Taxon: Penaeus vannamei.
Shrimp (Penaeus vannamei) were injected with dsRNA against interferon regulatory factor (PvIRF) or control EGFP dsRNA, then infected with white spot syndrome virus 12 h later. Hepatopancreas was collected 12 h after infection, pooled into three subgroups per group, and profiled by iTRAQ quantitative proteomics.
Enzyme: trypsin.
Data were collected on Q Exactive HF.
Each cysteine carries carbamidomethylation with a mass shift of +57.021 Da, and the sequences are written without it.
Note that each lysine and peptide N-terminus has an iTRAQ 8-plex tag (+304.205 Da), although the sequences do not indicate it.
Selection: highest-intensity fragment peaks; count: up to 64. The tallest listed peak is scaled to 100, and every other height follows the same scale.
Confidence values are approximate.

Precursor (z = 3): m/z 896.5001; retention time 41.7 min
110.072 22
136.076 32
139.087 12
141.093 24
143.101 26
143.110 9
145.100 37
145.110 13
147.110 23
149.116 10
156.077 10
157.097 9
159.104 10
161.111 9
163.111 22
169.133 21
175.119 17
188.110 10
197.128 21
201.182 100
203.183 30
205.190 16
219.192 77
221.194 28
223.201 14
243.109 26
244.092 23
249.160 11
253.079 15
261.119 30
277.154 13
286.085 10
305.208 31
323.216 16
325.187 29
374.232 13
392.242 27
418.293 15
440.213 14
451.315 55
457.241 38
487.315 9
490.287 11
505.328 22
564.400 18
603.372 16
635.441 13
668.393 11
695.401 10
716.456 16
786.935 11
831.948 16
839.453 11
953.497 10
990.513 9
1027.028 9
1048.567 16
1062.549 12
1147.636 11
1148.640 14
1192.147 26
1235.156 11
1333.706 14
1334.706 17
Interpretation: SIYGNKFEDENFALK 0.99
Modified residues: only the fixed ones
Calculated monoisotopic mass: 2686.4734 Da
Error: +1.9 ppm
Backbone bonds with an ion: 9 of 14
Stretches of unproven order: G4-N5, K6-D9, E10-N11
Matched peaks: 451.315 y1+, 564.400 y2+, 635.441 y3+, 1148.640 y14++, 392.242 b1+, 505.328 b2+, 668.393 b3+, 839.453 b5+, 831.948 b9++, 953.497 b11++, 1027.028 b12++, 1062.549 b13++, 487.315 b2-H2O+, 136.076 Y immonium